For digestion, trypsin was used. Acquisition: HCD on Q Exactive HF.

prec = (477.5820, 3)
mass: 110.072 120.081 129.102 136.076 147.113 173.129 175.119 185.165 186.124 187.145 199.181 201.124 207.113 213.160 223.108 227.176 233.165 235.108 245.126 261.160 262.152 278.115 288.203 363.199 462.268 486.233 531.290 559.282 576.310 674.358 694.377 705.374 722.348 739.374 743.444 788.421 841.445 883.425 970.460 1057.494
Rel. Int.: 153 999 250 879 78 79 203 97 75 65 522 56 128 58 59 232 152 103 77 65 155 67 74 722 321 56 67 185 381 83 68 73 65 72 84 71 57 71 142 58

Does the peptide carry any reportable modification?
Negative.

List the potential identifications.
LLFSSGSYNVTSR
Assignment confidence: secure

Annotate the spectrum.
120.081 [imm F]; 136.076 [imm Y]; 173.129 [int VT-CO]; 175.119 [y_1]; 199.181 [a_2]; 201.124 [int VT]; 207.113 [int FS-CO]; 227.176 [b_2]; 233.165 [int LF-CO]; 235.108 [int FS]; 245.126 [y_2-NH3]; 261.160 [int LF]; 262.152 [y_2]; 278.115 [int YN]; 363.199 [y_3]; 462.268 [y_4]; 559.282 [y_5-NH3]; 576.310 [y_5]; 674.358 [b_7-H2O]; 722.348 [y_6-NH3]; 739.374 [y_6]; 883.425 [y_8]; 970.460 [y_9]; 1057.494 [y_10]

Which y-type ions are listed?
y1, y2, y3, y4, y5, y6, y8, y9 and y10.

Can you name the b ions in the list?
b2.